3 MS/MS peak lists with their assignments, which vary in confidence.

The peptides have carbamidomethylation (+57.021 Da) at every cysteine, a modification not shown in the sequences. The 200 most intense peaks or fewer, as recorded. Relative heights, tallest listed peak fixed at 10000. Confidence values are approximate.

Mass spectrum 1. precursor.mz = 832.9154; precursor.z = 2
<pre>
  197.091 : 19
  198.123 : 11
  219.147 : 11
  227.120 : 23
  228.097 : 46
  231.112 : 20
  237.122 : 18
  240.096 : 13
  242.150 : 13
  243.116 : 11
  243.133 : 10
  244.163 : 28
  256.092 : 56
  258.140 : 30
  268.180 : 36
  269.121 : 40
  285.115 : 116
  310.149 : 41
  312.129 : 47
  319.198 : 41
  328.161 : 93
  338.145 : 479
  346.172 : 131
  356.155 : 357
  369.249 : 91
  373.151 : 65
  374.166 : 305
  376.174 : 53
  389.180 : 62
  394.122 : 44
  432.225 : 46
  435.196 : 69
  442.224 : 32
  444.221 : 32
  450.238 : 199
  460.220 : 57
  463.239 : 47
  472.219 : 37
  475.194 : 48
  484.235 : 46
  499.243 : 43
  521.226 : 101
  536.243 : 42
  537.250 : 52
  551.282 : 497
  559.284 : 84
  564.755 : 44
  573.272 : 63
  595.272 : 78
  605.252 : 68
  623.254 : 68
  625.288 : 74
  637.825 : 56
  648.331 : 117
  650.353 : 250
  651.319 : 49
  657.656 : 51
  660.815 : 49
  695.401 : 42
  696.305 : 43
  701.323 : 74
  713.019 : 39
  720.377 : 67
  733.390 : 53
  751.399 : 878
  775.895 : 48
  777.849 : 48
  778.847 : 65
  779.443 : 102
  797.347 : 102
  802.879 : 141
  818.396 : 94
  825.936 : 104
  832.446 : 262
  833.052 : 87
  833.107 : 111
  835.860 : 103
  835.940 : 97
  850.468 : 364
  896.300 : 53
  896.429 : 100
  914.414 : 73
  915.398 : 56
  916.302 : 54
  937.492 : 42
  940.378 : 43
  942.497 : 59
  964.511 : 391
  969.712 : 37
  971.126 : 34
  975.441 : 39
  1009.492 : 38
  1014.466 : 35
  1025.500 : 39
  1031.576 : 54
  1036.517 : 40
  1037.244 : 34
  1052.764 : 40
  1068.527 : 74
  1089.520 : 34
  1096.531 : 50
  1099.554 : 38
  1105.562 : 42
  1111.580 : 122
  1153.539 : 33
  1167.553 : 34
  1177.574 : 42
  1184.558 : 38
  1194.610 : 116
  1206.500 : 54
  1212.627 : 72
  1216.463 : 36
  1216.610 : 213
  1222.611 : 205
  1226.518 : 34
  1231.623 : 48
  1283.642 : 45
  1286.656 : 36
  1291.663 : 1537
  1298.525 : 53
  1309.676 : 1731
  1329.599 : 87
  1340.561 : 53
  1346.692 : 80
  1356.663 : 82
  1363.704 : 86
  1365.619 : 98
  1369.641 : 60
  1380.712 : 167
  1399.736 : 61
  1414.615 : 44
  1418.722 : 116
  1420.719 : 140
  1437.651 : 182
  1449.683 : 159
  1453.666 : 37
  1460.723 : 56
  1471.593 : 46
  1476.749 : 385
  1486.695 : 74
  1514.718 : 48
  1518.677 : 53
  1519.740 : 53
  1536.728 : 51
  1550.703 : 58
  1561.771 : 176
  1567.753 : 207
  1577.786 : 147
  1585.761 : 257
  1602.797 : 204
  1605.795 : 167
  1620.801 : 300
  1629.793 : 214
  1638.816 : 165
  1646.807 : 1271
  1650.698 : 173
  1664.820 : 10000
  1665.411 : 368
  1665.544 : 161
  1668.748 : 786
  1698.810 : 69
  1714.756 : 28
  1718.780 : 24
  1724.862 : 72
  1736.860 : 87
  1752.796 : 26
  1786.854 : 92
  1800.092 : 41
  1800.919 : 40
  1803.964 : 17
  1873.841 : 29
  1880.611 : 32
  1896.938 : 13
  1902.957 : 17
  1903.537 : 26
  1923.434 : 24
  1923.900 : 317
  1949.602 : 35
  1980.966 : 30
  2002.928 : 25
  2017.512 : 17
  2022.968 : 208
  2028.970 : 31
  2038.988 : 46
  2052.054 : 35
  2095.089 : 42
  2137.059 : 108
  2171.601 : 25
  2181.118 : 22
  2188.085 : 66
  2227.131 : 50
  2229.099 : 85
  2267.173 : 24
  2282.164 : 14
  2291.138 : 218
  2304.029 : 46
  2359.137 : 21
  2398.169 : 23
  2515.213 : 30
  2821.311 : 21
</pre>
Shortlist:
- ST[Dehydrated]GGAPTFNVTVTMTAK 60%
- S[Dehydrated]TGGAPTFNVTVTMTAK 20%
- anything else 20%
Measured neutral mass: 1663.816 Da
Assigned peaks for the first candidate: 228.097 is b3, 269.121 is int(T[Dehydrated]GGA), 285.115 is b4, 319.198 is y3, 328.161 is a5, 338.145 is b5-H2O, 346.172 is int(PTF), 356.155 is b5, 432.225 is y4-H2O, 435.196 is b6-H2O, 450.238 is y4, 460.220 is int(PTFN), 536.243 is b7-H2O, 551.282 is y5, 559.284 is int(PTFNV), 650.353 is y6, 701.323 is b8, 733.390 is y7-H2O, 751.399 is y7, 797.347 is b9-H2O, 850.468 is y8, 896.429 is b10-H2O, 964.511 is y9, 1096.531 is b12-H2O, 1111.580 is y10, 1194.610 is y11-H2O, 1212.627 is y11, 1291.663 is y12-H2O, 1309.676 is y12, 1329.599 is b14-NH3, 1380.712 is y13, 1420.719 is y14-NH3, 1476.749 is y15-H2O, 1577.786 is y16, 1664.820 is parent

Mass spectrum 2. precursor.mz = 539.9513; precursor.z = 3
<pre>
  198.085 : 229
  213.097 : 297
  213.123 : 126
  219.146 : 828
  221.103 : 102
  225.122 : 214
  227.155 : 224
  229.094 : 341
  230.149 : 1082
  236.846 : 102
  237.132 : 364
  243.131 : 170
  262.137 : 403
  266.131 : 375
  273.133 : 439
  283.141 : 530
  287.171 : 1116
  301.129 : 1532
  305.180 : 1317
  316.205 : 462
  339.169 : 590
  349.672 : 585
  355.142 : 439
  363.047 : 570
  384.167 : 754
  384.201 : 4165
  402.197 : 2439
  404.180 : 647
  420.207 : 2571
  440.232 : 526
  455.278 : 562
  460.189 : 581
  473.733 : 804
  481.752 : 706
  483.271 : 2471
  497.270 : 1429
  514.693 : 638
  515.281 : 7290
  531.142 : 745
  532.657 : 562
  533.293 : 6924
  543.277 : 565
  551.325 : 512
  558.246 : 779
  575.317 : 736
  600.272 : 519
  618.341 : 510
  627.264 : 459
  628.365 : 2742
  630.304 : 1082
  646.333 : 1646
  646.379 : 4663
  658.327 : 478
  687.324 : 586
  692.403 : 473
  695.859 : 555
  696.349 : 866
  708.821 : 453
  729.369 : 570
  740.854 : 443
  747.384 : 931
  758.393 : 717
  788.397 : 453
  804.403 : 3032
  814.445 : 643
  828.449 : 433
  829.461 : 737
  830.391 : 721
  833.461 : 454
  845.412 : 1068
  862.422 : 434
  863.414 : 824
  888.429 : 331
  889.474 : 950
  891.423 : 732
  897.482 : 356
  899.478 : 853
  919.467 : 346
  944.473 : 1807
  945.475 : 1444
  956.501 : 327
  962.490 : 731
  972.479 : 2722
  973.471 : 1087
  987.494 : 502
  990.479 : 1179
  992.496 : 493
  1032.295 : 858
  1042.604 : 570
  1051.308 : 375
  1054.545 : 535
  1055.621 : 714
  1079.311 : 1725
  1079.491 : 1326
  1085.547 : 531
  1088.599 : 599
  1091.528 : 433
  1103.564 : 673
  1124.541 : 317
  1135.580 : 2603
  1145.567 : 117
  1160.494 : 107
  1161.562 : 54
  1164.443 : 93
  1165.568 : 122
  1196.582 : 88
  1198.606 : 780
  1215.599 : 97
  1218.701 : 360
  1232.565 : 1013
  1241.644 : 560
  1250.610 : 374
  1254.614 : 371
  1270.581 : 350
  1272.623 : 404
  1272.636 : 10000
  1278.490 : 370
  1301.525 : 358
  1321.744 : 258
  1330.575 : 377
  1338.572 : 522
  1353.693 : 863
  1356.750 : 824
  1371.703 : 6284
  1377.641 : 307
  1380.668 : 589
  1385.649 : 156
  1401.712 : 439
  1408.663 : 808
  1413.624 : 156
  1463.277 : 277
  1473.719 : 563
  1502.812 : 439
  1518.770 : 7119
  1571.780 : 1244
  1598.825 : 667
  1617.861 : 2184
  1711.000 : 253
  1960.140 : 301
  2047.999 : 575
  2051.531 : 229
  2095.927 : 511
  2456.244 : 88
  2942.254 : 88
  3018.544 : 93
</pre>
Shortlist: no confident match
Measured neutral mass: 1616.832 Da

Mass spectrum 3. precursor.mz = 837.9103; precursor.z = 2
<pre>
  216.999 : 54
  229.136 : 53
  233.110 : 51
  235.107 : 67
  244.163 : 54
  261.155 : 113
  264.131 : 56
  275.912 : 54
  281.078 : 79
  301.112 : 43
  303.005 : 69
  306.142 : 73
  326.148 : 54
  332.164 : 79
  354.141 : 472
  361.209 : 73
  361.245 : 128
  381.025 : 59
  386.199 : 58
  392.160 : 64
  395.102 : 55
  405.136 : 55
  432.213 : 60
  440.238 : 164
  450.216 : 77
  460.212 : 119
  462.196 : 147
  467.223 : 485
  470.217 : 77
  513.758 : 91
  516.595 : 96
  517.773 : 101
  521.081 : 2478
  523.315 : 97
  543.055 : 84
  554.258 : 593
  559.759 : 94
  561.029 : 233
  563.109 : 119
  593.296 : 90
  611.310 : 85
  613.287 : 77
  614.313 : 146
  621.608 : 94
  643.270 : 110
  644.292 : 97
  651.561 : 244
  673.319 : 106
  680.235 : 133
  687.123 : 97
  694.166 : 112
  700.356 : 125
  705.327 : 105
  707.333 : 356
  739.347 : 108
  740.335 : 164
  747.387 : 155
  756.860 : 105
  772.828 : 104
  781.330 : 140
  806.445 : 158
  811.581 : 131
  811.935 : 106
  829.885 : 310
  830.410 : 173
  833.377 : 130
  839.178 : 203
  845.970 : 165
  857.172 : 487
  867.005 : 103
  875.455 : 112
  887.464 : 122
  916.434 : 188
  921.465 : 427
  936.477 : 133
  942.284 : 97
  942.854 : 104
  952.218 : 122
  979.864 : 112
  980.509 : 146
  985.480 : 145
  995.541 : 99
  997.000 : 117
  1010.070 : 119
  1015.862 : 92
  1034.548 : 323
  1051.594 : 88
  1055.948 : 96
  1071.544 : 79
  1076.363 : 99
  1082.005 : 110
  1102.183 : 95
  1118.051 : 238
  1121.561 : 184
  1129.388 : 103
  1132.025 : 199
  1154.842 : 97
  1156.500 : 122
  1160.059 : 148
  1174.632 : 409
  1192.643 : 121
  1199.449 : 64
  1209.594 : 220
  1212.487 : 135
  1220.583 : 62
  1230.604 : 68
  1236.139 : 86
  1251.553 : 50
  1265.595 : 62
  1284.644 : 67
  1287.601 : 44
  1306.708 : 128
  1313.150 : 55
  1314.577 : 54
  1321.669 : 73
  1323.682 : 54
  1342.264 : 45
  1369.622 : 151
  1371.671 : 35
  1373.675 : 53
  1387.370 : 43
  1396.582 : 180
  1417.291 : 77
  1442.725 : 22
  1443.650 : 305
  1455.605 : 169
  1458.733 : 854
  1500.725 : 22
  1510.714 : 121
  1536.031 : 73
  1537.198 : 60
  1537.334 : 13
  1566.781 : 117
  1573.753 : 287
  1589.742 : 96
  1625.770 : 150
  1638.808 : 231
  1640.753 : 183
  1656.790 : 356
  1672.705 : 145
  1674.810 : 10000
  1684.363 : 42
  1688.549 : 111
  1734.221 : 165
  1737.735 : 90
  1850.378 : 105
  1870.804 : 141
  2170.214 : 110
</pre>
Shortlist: unidentified
Measured neutral mass: 1673.806 Da

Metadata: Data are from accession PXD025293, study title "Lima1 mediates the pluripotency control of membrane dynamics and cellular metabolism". This one is from Mus musculus. Digestion: trypsin. Instrument = timsTOF Pro. Where isotope peaks gave a fragment's charge, it was converted to its singly charged m/z.